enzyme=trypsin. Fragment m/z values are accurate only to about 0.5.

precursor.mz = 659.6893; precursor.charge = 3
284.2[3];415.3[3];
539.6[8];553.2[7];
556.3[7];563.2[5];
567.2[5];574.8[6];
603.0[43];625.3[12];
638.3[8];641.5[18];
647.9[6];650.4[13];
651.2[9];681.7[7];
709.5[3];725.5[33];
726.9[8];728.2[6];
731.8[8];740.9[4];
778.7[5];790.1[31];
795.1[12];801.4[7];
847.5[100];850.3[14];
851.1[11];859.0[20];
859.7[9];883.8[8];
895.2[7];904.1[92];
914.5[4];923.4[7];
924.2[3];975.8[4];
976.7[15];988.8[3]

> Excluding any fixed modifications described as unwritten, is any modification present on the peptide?
Yes, this peptide carries carbamidomethylation on C9, a heavy SILAC label on K12 and a heavy SILAC label on K17.

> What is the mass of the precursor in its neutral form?
M = (m/z − 1.00728) × 3 = 1976.046 Da.

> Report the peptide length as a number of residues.
The peptide has 17 residues.

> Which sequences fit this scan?
GLIDESLTC[+57.0215]QDK[+8.0142]VELIK[+8.0142] - 99%

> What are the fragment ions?
988.8 y8, 574.8 y9++ +C[+57.0215], 625.3 y10++ +T, 681.7 y11++ +L, 725.5 y12++ +S, 790.1 y13++ +E, 847.5 y14++ +D, 904.1 y15++ +I, 603.0 y15+++, 284.2 b3 +GLI, 415.3 b8++

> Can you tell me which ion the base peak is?
You are looking at y14++ at m/z 847.5, which corresponds to the last 14 residues (DESLTCQDKVELIK), charge 2+.